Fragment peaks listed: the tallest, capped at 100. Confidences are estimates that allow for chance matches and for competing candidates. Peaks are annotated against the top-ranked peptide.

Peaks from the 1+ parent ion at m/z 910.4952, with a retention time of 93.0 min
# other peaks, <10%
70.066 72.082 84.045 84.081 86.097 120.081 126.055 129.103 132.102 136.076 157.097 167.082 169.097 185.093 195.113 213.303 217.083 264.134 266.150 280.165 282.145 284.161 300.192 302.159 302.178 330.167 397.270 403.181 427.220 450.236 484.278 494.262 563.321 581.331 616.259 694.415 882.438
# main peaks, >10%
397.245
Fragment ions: [(70.066, "imm(P)"), (84.045, "imm(E-H2O)"), (86.097, "imm(L/I)"), (132.102, "y1+"), (157.097, "internal PS-CO"), (167.082, "internal PS-H2O"), (169.097, "internal PA"), (185.093, "internal PS"), (195.113, "internal PP"), (217.083, "b2+"), (264.134, "internal PSP-H2O"), (266.150, "internal PPA"), (282.145, "internal PSP"), (300.192, "y3+"), (330.167, "b3+"), (397.245, "y4+"), (427.220, "b4+"), (450.236, "internal PSPPA"), (484.278, "y5+"), (563.321, "y6-H2O+"), (581.331, "y6+"), (694.415, "y7+")]
Rank 1: SELPSPPAL
Confidence: confident
Mods: none
Formula: C41H67N9O14
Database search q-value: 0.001
Organism: Homo sapiens
Neutral mass: 909.488 Da
Order taken from the database: S1-E2, P7-A8

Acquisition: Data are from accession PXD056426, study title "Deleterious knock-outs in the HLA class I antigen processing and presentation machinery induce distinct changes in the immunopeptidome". Species: Homo sapiens. Experimental condition: strain: HAP1; material: cultured cells; extract: HLA class I immunopeptides (W6/32 immunoprecipitation). The samples were not digested with a protease. MS2 spectra: HCD, acquired on Q Exactive HF.